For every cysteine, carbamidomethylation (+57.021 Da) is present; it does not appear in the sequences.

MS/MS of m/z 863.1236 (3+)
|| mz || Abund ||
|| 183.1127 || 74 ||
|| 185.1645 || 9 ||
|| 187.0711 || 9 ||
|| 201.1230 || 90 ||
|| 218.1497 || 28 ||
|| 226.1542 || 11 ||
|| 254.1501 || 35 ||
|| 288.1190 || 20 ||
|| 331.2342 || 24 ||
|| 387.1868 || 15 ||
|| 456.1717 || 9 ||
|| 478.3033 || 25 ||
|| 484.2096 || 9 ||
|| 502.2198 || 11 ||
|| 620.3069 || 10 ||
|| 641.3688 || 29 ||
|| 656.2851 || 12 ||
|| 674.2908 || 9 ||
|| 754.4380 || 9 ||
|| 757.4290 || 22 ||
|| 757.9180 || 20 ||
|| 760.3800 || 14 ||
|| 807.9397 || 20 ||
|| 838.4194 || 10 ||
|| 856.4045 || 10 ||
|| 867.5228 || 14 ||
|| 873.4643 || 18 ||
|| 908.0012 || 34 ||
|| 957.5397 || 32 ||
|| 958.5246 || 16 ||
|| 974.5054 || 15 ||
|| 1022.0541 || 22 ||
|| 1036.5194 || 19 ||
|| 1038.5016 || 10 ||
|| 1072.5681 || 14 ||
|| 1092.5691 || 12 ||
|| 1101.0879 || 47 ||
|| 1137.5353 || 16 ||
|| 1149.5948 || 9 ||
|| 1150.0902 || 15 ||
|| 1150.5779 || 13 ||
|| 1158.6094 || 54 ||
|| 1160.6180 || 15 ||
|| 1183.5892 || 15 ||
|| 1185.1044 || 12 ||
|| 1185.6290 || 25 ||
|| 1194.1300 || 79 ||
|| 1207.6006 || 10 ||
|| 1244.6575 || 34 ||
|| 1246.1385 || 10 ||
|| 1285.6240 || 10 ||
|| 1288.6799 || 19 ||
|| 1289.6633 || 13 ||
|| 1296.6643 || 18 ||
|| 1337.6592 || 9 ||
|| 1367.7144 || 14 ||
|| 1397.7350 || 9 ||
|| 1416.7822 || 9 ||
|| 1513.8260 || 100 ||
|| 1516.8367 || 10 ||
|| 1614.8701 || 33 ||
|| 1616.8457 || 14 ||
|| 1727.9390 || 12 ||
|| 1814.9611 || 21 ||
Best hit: VTADGTEVSLTPKEYELLYFLAK 0.99
Calculated mass: 2586.3469 Da | Explained intensity: 74% | Backbone bonds with an ion: 19 of 22 | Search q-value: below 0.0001 | Protein: Two-component response regulator (BATR1942_09440, A0ABM5LYA2) | Position in protein: 154-176 | Taxon: Bacillus atrophaeus | Precursor neutral mass: 2586.349 Da
Peak assignments:
b2-H2O: 183.1127
int. AD: 187.0711
b2: 201.1230
y2: 218.1497
int. PK: 226.1542
b3-H2O: 254.1501
int. TAD: 288.1190
y3: 331.2342
b4: 387.1868
y4: 478.3033
y5: 641.3688
b7-H2O: 656.2851
b7: 674.2908
y6: 754.4380
y12 2+: 757.4290
y13 2+: 807.9397
y7: 867.5228
y15 2+: 908.0012
y16 2+: 957.5397
y17 2+: 1022.0541
y18 2+: 1072.5681
y19-NH3 2+: 1092.5691
y19 2+: 1101.0879
y20-H2O 2+: 1149.5948
y20-NH3 2+: 1150.0902
y20 2+: 1158.6094
y21-H2O 2+: 1185.1044
b21 2+: 1185.6290
y21 2+: 1194.1300
y22 2+: 1244.6575
y10: 1288.6799
y11: 1416.7822
y12: 1513.8260
y13: 1614.8701
y14: 1727.9390
y15: 1814.9611

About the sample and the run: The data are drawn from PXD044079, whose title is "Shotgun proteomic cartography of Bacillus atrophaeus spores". organism=Bacillus atrophaeus ATCC 9372. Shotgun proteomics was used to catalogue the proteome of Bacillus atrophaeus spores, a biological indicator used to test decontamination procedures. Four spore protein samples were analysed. Recorded for this sample: strain: ATCC 9372; material: spores; extract: SDS-PAGE single band, trypsin digest. Digestion of the proteins employed trypsin. The measurements were made on Q Exactive HF.